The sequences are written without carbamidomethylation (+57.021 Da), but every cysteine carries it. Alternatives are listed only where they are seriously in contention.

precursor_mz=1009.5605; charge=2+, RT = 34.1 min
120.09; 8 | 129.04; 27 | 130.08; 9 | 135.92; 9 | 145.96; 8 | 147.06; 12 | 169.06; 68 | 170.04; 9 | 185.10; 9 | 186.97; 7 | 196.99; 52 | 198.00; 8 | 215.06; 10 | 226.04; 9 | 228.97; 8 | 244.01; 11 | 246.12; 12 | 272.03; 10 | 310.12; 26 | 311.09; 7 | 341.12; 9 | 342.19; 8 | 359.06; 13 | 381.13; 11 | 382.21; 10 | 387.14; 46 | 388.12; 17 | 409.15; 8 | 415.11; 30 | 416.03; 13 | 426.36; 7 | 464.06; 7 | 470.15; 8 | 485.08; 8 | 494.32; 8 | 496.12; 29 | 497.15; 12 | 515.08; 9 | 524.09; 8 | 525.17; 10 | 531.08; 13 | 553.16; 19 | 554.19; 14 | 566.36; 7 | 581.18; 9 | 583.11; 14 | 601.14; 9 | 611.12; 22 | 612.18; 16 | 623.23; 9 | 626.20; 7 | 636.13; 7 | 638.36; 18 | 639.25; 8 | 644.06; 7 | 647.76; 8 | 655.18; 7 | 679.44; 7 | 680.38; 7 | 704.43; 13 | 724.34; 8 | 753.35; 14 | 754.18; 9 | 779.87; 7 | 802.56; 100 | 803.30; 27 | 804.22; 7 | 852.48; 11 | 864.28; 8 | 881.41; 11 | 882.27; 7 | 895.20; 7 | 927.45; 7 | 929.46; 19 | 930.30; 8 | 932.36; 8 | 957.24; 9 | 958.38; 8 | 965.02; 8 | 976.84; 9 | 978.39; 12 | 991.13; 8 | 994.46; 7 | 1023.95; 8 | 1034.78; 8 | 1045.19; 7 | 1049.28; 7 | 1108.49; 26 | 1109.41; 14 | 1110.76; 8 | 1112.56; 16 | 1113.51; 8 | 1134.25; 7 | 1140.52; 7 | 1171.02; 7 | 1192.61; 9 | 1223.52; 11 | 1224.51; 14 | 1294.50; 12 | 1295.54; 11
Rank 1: [-17.0265]-QFGVPVIADGGIQSIGHIVK (98%)
Modifications: cyclisation to pyroglutamate on the N-terminus
Molecular formula: C93H148N24O26
Calculated mass: 2017.0997 Da
Matched intensity: 38%
Bond coverage: 13 of 19
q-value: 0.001
Protein: Inosine-5'-monophosphate dehydrogenase (ras, Q07152)
Species: Drosophila melanogaster
Peak assignments: {"y1": 147.06, "y2": 246.12, "y3": 359.06, "y4": 496.12, "y5": 553.16, "y7": 753.35, "y8": 881.41, "y9": 994.46, "y11": 1108.49, "y12": 1223.52, "y13": 1294.50, "y13^2": 647.76, "y14^2": 704.43, "y16^2": 802.56, "b4": 415.11, "b6": 611.12, "b7": 724.34, "y1-18": 129.04, "y2-17": 228.97, "y3-18": 341.12, "a4": 387.14, "a6": 583.11, "y4 iso1": 497.15, "y7 iso1": 754.18, "y11 iso1": 1109.41, "y13 iso1": 1295.54}

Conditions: Species listed for the study: Drosophila melanogaster and Homo sapiens. Conditions of this sample: strain: S2. Enzyme: trypsin. Recorded on Orbitrap Fusion. Fragment masses are of low resolution, good to about 0.5 m/z.